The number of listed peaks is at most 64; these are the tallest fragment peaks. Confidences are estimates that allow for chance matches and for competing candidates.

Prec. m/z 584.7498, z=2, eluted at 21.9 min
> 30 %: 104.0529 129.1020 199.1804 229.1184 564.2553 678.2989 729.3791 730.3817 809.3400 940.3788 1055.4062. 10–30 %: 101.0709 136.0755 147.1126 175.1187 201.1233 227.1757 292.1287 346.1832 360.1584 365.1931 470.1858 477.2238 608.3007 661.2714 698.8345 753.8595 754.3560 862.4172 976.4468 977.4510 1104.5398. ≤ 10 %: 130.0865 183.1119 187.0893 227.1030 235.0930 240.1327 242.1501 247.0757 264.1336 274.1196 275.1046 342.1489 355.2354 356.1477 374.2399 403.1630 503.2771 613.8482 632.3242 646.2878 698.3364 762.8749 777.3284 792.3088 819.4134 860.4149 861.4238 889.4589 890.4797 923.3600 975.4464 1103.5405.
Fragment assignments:
175.1187: y1 +R
346.1832: y3 +GN
477.2238: y4 +M
564.2553: y5 +S
678.2989: y6 +N
809.3400: y7 +M
940.3788: y8 +M
1055.4062: y9 +D
229.1184: b2 +LD
360.1584: b3 +M
274.1196: y5-NH3²⁺
661.2714: y6-NH3
792.3088: y7-NH3
923.3600: y8-NH3
342.1489: b3-H2O
201.1233: a2
247.0757: DM internal
104.0529: imm(M)
Top candidate: LDMMNSMGNR (confident, 99%)
Modified residues: none | Formula: C44H77N15O16S3 | Calculated mass: 1167.4835 Da | Precursor mass error: +1.3 ppm | Explained intensity: 47% | Backbone bonds with an ion: 8 of 9 | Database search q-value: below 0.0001 | Protein match: PDZ/DHR/GLGF domain protein (Amuc_0175, B2ULX5) | Protein's organism: Akkermansia muciniphila | Precursor neutral mass: 1167.485 Da
Apparently also in the isolation window: LLQYQKDMPEENIK (3+, m/z 583.64): y1 147.1126, b2 227.1757, b3 355.2354, y3 374.2399, y5 632.3242, y6 729.3791, y7 860.4149, y8 975.4464, y9 1103.5405

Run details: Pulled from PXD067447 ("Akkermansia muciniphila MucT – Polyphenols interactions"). The specimen is from Akkermansia muciniphila ATCC BAA-835. The sample: strain: MucT (ATCC BAA-835); material: cells; medium: basal medium; treatment: vehicle control; time: 21 h. Protein digestion was performed with trypsin. These are HCD spectra acquired on Orbitrap Exploris 480.